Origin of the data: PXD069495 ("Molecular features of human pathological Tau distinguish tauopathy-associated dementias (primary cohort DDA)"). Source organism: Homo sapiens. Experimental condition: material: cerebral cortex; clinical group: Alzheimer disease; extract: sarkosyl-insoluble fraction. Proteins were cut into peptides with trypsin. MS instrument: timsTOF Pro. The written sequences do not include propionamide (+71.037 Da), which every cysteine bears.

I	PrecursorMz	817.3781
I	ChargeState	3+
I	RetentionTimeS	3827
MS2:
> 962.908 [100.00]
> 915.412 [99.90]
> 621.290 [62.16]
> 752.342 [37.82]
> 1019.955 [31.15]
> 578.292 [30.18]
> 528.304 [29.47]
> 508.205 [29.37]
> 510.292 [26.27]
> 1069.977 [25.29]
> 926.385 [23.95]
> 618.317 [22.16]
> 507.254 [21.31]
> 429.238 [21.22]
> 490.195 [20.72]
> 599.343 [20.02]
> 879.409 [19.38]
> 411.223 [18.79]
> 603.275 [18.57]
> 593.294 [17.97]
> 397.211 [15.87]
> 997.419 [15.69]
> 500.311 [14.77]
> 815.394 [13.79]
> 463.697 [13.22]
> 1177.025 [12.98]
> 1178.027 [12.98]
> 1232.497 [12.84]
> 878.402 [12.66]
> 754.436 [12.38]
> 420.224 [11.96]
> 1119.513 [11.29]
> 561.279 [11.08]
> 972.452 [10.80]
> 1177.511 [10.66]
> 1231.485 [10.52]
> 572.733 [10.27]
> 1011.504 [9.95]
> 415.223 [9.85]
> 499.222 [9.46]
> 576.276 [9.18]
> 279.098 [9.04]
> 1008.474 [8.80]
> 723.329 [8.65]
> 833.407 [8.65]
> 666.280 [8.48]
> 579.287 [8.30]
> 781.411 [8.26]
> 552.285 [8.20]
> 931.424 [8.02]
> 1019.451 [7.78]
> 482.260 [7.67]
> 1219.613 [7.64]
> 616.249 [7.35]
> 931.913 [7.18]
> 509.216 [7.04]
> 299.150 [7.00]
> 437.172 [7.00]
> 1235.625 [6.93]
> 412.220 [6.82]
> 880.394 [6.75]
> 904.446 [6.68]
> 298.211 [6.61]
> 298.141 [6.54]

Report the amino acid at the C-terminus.
That is arginine (R).

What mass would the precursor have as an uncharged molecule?
Computed: 2449.112 Da. Method: (m/z − 1.00728) × 3.

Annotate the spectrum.
397.211 [int. DALP]; 420.224 [y4]; 437.172 [b4]; 463.697 [y8++]; 490.195 [b5-H2O]; 499.222 [y9++]; 507.254 [y5]; 508.205 [b5]; 572.733 [y10++]; 578.292 [y6]; 593.294 [a6]; 599.343 [int. PSTTIV]; 603.275 [b6-H2O]; 616.249 [y11++]; 621.290 [b6]; 752.342 [y7]; 915.412 [y17++]; 926.385 [y8]; 997.419 [y9]; 1219.613 [b12]; 1231.485 [y11]; 1232.497 [y11 isotope]

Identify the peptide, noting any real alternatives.
SAYDALPSTTIVSM(ox)ACCASGSTR (confident, 99%)

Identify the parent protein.
Glycogen debranching enzyme (AGL, P35573), residues 636 to 658.

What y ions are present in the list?
y4, y5, y6, y7, y8, y9, y10, y11 and y17.

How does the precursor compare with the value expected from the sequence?
Referenced to the computed m/z of 817.3714, the error is +8.2 ppm.

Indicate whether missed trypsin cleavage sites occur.
No missed cleavages.